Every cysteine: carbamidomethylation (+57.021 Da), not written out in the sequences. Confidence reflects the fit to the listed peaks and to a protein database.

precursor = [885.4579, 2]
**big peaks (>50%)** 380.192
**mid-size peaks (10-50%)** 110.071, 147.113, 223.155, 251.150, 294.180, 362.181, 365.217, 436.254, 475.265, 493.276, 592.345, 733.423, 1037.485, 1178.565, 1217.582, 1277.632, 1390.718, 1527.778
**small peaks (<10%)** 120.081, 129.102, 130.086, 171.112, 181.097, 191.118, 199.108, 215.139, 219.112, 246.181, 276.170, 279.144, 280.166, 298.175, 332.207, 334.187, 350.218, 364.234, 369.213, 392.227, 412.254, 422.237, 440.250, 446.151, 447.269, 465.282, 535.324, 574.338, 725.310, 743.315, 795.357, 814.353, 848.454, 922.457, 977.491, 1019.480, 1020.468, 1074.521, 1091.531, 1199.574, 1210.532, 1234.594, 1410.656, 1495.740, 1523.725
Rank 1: EIHLVSNEDPTVAAFK, very high, 99%
PTMs: none
Share of listed intensity explained: 88%
Stretches of unproven order: E1-I2, P10-T11
Fragment assignments: y(1) +K 147.113 | y(2) +F 294.180 | y(3) +A 365.217 | y(4) +A 436.254 | y(5) +V 535.324 | y(7) +PT 733.423 | y(8) +D 848.454 | y(9) +E 977.491 | y(10) +N 1091.531 | y(11) +S 1178.565 | y(12) +V 1277.632 | y(13) +L 1390.718 | y(14) +H 1527.778 | b(3) +EIH 380.192 | b(4) +L 493.276 | b(5) +V 592.345 | b(8) +SNE 922.457 | b(9) +D 1037.485 | y(1)-18 129.102 | y(1)-17 130.086 | y(2)-18 276.170 | b(3)-18 362.181 | b(4)-18 475.265 | b(5)-18 574.338 | b(9)-18 1019.480 | b(9)-17 1020.468 | b(11)-18 1217.582 | a(2) 215.139 | a(4) 465.282 | internal-VA 171.112 | internal-PT-18 181.097 | internal-AF-28 191.118 | internal-PT 199.108 | internal-AF 219.112 | internal-IH-28 223.155 | internal-IH 251.150 | internal-PTV-18 280.166 | internal-PTV 298.175 | internal-HLV 350.218 | internal-IHL 364.234 | internal-PTVA 369.213 | internal-PTVAA 440.250 | internal-SNED 446.151 | immonium H 110.071 | immonium F 120.081

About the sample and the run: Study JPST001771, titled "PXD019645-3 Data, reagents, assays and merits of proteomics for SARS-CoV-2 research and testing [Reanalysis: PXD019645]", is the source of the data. Cell lysates digested, peptides fractionated into many fractions (possibly stable isotope labelled), analysed by LC-MS/MS on an Orbitrap Fusion Lumos; reanalysed with MaxQuant. The protease used was trypsin. Source instrument: Orbitrap Fusion Lumos.